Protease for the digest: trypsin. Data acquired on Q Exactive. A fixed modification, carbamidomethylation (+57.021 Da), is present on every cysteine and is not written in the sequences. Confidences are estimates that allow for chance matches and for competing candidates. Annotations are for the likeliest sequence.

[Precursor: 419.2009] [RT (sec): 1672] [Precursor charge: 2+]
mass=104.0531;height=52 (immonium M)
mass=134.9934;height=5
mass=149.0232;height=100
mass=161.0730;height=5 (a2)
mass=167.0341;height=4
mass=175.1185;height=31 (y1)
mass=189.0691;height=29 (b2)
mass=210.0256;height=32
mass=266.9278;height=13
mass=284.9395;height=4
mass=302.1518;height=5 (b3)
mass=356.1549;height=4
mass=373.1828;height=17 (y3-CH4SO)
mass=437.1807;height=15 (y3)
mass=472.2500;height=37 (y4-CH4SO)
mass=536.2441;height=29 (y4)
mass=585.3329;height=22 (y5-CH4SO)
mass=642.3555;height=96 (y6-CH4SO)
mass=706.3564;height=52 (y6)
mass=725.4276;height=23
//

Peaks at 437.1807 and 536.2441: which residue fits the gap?
A residue mass of 99.0684, that of valine (V), matches the observed gap of 99.0634.

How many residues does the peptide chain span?
7 residues long.

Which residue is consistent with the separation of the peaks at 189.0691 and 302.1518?
The residue mass of leucine or isoleucine (L/I) is 113.0841, which matches the gap of 113.0827.

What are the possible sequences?
MGLVM[Oxidation]DR
Chance of being right: 0.99

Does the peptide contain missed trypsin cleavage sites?
Zero missed sites.

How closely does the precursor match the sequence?
Using the theoretical m/z of 419.2015, one obtains an error of -1.4 ppm.

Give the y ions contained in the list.
y1, y3, y4 and y6.

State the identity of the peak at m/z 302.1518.
m/z 302.1518 represents b3, namely the first 3 residues (MGL), charge 1+.